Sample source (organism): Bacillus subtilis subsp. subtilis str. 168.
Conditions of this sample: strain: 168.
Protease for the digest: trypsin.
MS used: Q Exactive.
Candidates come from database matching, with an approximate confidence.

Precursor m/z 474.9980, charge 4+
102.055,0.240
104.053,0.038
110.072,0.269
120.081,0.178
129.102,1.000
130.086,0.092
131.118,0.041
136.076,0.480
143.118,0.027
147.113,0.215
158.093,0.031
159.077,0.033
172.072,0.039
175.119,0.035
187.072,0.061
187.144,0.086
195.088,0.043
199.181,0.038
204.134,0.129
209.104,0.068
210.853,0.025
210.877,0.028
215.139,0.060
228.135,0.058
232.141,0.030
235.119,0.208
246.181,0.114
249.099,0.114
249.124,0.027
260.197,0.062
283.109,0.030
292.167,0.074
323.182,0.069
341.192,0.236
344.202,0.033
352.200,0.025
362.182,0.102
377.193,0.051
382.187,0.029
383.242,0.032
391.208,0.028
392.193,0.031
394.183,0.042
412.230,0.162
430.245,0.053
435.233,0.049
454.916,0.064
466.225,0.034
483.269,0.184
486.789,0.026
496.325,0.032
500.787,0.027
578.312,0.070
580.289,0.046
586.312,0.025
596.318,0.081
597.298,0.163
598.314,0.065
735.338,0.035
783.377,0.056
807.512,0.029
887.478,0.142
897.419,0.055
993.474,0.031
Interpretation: YKPHFTIINGENAAHGK (99%)
Elemental formula: C86H129N25O24
Theoretical neutral mass: 1895.9642 Da
Matched intensity: 79%
Backbone bonds with an ion: 11 of 16
Source protein: 2',3'-cyclic-nucleotide 2'-phosphodiesterase (ymdB, O31775)
Protein positions: 29-45
Measured neutral mass: 1895.963 Da
Stretches of unproven order: Y1-K2, P3-I7
Interpreted peaks:
102.055,0.240 (Imm-E)
104.053,0.038 (?)
110.072,0.269 (Imm-H)
120.081,0.178 (Imm-F)
129.102,1.000 (y1-H2O)
130.086,0.092 (y1-NH3)
131.118,0.041 (?)
136.076,0.480 (Imm-Y)
143.118,0.027 (?)
147.113,0.215 (y1)
158.093,0.031 (?)
159.077,0.033 (internal GE-CO)
172.072,0.039 (internal NG)
175.119,0.035 (?)
187.072,0.061 (internal GE)
187.144,0.086 (internal TI-CO)
195.088,0.043 (internal HG)
199.181,0.038 (?)
204.134,0.129 (y2)
209.104,0.068 (internal AH)
210.853,0.025 (?)
210.877,0.028 (?)
215.139,0.060 (internal TI)
228.135,0.058 (internal IN)
232.141,0.030 (?)
235.119,0.208 (internal PH)
246.181,0.114 (?)
249.099,0.114 (?)
249.124,0.027 (internal FT)
260.197,0.062 (?)
283.109,0.030 (?)
292.167,0.074 (b2)
323.182,0.069 (y3-H2O)
341.192,0.236 (y3)
344.202,0.033 (?)
352.200,0.025 (?)
362.182,0.102 (?)
377.193,0.051 (?)
382.187,0.029 (internal PHF)
383.242,0.032 (?)
391.208,0.028 (b10^3)
392.193,0.031 (y8^2)
394.183,0.042 (internal NAAH)
412.230,0.162 (y4)
430.245,0.053 (?)
435.233,0.049 (b7-H2O^2)
454.916,0.064 (?)
466.225,0.034 (?)
483.269,0.184 (y5)
486.789,0.026 (?)
496.325,0.032 (?)
500.787,0.027 (b8^2)
578.312,0.070 (?)
580.289,0.046 (y6-NH3)
586.312,0.025 (b10^2)
596.318,0.081 (internal PHFTI)
597.298,0.163 (y6)
598.314,0.065 (?)
735.338,0.035 (?)
783.377,0.056 (y8)
807.512,0.029 (?)
887.478,0.142 (b7)
897.419,0.055 (y9)
993.474,0.031 (y10-NH3)